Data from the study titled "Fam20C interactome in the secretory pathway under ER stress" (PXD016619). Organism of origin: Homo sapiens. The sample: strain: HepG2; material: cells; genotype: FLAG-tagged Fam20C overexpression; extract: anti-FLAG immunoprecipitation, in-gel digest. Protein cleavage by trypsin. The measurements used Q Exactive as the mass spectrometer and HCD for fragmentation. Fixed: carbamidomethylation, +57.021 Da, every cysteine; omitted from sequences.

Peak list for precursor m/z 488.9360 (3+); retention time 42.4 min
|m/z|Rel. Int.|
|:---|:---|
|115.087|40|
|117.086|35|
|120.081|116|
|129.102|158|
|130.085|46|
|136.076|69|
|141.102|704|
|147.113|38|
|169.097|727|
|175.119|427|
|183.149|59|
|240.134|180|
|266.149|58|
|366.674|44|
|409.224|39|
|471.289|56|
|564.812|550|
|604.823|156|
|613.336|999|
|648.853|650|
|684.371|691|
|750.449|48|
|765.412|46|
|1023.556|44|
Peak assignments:
- b2, 169.097
- a2, 141.102
- y12++, 684.371
- y11++, 648.853
- y9++, 564.812
- int(APA), 240.134
- y1-H2O, 129.102
- imm(Y), 136.076
- b3, 266.149
- y1-NH3, 130.085
- y1, 147.113
Assignment: PAPAATYERVVYK
Reliability: 0.90
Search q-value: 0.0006
From protein: Ribonuclease P protein subunit p14 (RPP14, O95059)
Taxon: Homo sapiens
Order not fixed by the main ion series: A5-Y12